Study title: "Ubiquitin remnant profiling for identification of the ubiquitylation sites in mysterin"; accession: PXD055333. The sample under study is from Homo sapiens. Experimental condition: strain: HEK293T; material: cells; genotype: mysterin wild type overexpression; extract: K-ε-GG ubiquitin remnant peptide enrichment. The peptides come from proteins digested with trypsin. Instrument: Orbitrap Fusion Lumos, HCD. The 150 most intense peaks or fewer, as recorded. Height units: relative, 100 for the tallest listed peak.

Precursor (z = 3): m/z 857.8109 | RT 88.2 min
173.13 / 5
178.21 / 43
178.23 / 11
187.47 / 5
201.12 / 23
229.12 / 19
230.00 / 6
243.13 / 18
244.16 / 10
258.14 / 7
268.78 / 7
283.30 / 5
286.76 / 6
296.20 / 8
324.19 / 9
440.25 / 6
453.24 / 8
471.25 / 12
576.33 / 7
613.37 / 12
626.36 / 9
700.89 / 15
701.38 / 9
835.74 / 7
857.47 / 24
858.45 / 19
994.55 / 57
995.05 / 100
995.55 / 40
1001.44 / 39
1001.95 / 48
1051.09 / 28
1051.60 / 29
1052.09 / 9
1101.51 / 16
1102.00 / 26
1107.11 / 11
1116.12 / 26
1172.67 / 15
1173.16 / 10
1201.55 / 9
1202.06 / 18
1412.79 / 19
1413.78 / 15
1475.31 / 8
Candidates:
#1 EVIELPVK[+114.0429]HPELFEALGIAQPK - 0.90
Calculated mass: 2570.4108 Da; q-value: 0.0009; Measured neutral mass: 2570.411 Da
Ions assigned: 995.05 is y17++ iso1; 994.55 is y17++; 995.55 is y17++ iso2; 1051.60 is y18++ iso1; 1051.09 is y18++; 201.12 is a2; 229.12 is b2; 1412.79 is y13; 613.37 is y6; 471.25 is b4; 1107.11 is y19-NH3++; 244.16 is y2; 324.19 is b3-H2O; 453.24 is b4-H2O; 576.33 is int. PVK[+114.0429]H